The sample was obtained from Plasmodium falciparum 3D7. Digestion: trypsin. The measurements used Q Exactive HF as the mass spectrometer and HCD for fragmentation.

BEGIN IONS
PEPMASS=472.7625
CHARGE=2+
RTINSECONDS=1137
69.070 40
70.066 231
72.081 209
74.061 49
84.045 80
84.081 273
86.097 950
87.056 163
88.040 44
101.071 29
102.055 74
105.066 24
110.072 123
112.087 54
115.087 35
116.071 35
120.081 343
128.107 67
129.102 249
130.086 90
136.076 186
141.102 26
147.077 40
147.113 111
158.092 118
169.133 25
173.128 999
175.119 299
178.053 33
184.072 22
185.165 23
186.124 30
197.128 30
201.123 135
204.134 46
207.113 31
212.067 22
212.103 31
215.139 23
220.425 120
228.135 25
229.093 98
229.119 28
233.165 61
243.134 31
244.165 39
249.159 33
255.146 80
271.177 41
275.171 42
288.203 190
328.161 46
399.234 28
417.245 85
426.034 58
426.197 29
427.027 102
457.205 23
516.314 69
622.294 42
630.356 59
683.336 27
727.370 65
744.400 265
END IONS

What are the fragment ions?
173.128 a2, 86.097 immonium L/I, 175.119 y1, 744.400 y6, 72.081 immonium V, 288.203 y2, 87.056 immonium N, 201.123 b2, 158.092 y1-NH3, 229.093 internal NN, 417.245 y3, 84.045 immonium E-H2O, 102.055 immonium E, 516.314 y4, 727.370 y6-NH3, 630.356 y5, 112.087 immonium R-NH3, 328.161 internal NNV, 271.177 y2-NH3, 243.134 internal EL, 229.119 internal VE, 399.234 y3-H2O, 228.135 internal IN, 457.205 internal NNVE, 215.139 internal EL-CO

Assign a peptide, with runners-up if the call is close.
SINNVELR
Certainty: 0.99

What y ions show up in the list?
y1, y2, y3, y4, y5 and y6.

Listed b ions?
b2.